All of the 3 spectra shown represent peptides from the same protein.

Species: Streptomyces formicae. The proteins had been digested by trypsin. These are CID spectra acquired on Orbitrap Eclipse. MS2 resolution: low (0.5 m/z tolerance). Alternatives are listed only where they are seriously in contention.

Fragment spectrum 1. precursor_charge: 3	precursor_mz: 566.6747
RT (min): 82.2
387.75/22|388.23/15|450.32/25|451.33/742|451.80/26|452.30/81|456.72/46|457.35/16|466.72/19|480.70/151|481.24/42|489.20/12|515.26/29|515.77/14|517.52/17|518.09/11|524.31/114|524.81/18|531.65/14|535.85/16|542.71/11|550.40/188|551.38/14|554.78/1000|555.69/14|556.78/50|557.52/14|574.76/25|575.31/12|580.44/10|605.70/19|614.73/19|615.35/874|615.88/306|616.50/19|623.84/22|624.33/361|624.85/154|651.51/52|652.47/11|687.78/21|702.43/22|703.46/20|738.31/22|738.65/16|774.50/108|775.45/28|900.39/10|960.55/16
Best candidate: [TMTpro]-AVIDAWSTVK[TMTpro] (confidence 0.99)
Assignments:
m/z 451.33: y1
m/z 550.40: y2
m/z 651.51: y3
m/z 774.50: b5
m/z 387.75: b5++
m/z 480.70: b6++
m/z 524.31: b7++
m/z 574.76: b8++
m/z 624.33: b9++
m/z 515.26: b7-H2O++
m/z 615.35: b9-H2O++
m/z 551.38: y2 M+1
m/z 652.47: y3 M+1
m/z 775.45: b5 M+1

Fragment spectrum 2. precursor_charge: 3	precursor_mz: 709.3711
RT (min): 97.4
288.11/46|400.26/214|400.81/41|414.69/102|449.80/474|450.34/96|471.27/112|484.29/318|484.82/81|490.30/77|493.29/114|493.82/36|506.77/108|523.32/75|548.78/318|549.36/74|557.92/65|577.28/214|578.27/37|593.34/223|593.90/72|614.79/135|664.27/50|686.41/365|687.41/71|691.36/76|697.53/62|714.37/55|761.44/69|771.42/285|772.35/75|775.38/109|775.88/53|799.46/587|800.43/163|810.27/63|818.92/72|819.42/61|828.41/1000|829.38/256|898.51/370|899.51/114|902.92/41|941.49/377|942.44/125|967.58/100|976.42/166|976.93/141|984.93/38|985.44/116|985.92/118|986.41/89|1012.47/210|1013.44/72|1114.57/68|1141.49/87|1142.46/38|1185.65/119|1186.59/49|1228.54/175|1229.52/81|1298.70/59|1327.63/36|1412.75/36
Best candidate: [TMTpro]-AFYLVSEALGGHSWER (confidence 0.99)
Assignments:
m/z 490.30: y3
m/z 577.28: y4
m/z 714.37: y5
m/z 771.42: y6
m/z 828.41: y7
m/z 414.69: y7++
m/z 941.49: y8
m/z 471.27: y8++
m/z 1012.47: y9
m/z 506.77: y9++
m/z 1141.49: y10
m/z 1228.54: y11
m/z 614.79: y11++
m/z 1327.63: y12
m/z 664.27: y12++
m/z 523.32: b2
m/z 686.41: b3
m/z 799.46: b4
m/z 400.26: b4++
m/z 898.51: b5
m/z 449.80: b5++
m/z 985.44: b6
m/z 493.29: b6++
m/z 1114.57: b7
m/z 1185.65: b8
m/z 593.34: b8++
m/z 1298.70: b9
m/z 1412.75: b11
m/z 775.38: b12++
m/z 818.92: b13++
m/z 976.42: b15++
m/z 967.58: b6-H2O or b15-H2O++
m/z 578.27: y4 M+1
m/z 687.41: b3 M+1
m/z 772.35: y6 M+1
m/z 800.43: b4 M+1
m/z 829.38: y7 M+1
m/z 899.51: b5 M+1
m/z 942.44: y8 M+1
m/z 1013.44: y9 M+1
m/z 1142.46: y10 M+1
m/z 1186.59: b8 M+1
m/z 1229.52: y11 M+1

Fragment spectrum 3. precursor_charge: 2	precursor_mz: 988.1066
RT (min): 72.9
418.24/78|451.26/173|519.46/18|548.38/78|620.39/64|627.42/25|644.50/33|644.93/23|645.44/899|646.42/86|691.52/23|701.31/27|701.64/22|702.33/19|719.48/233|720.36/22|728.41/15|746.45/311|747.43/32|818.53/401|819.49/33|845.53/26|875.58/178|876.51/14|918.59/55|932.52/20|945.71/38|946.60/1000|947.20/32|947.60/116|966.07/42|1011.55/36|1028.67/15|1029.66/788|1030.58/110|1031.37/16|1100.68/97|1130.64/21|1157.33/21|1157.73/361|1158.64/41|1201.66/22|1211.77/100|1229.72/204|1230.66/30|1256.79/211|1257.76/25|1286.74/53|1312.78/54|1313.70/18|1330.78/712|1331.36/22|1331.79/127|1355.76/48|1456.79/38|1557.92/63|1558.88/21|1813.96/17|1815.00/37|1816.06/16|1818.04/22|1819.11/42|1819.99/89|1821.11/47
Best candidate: [TMTpro]-LTTVVGAPSVTPPK[TMTpro] (confidence 0.99)
Assignments:
m/z 451.26: y1
m/z 548.38: y2
m/z 645.44: y3
m/z 746.45: y4
m/z 845.53: y5
m/z 932.52: y6
m/z 1029.66: y7
m/z 1100.68: y8
m/z 1157.73: y9
m/z 1256.79: y10
m/z 1355.76: y11
m/z 1456.79: y12
m/z 1557.92: y13
m/z 418.24: b1
m/z 620.39: b3
m/z 719.48: b4
m/z 818.53: b5
m/z 875.58: b6
m/z 946.60: b7
m/z 1130.64: b9
m/z 1229.72: b10
m/z 1330.78: b11
m/z 627.42: y3-H2O
m/z 1011.55: y7-H2O
m/z 1211.77: b10-H2O
m/z 1312.78: b11-H2O
m/z 691.52: a4
m/z 918.59: a7
m/z 646.42: y3 M+1
m/z 720.36: b4 M+1
m/z 747.43: y4 M+1
m/z 819.49: b5 M+1
m/z 876.51: b6 M+1
m/z 1030.58: y7 M+1
m/z 1158.64: y9 M+1
m/z 1230.66: b10 M+1
m/z 1257.76: y10 M+1
m/z 1313.70: b11-H2O M+1
m/z 1558.88: y13 M+1

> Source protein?
Neutral metalloproteinase (KY5_2644, A0A291Q7R8).

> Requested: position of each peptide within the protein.
LTTVVGAPSVTPPK (60-73), AFYLVSEALGGHSWER (294-309), AVIDAWSTVK (352-361).

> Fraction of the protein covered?
11% of the sequence (40 out of 366 residues).